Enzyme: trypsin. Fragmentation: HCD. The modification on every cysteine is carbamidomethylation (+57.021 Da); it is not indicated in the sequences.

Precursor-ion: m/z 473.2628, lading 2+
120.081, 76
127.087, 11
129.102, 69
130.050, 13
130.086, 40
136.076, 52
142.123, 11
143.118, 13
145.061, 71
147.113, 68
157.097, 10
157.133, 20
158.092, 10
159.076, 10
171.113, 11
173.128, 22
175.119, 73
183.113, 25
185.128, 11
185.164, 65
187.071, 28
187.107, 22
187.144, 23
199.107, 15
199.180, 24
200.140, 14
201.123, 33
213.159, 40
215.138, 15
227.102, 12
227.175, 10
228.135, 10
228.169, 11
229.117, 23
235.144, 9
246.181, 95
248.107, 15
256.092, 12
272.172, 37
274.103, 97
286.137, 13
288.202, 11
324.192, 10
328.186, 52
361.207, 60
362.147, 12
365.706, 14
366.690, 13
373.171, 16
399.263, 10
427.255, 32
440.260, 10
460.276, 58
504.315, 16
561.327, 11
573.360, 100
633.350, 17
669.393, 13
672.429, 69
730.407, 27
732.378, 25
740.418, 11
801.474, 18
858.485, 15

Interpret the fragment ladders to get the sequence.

The precursor, m/z 473.2628 with charge state 2+, has neutral mass 944.511 Da.

Reading the y ions from the C-terminus, with water plus a proton (19.018) as the start:
y1 147.113: +128.095 = K
y2 246.181: +99.068 = V
y3 361.207: +115.026 = possibly D
y4 460.276: +99.069 = V
y5 573.360: +113.084 = L/I
y6 672.429: +99.069 = V
y7 801.474: +129.045 = E
y8 858.485: +57.011 = G
Final y -> MH+: 87.03 = S

b series, reading in from the N-terminus, initial value a proton (1.007):
b2 145.061: +144.054 = a mass that would fit G + S
b3 274.103: +129.042 = E
b4 373.171: +99.068 = V

Reading, N- to C-terminus: SGEVLV[gap 115.026]VK (unresolved stretches are given as masses). Leu and Ile weigh the same, so both are written L.

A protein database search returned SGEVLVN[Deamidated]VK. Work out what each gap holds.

115.026 = N[Deamidated] (calculated 115.027)
Its calculated mass is 944.518 Da, and the precursor gives 944.511.

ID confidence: 99%
Labelled peaks:
ion	m/z
y5+	573.36
b3+	274.10
y2+	246.18
b2+	145.06
y6+	672.43
y1-H2O+	129.10
y1+	147.11
y3+	361.21
y4+	460.28
LVN[Deamidated] internal	328.19
y1-NH3+	130.09
VLVN[Deamidated] internal	427.26
y7+	801.47
b4+	373.17
y8+	858.49
GEV internal	286.14
b3-H2O+	256.09
y2-H2O+	228.17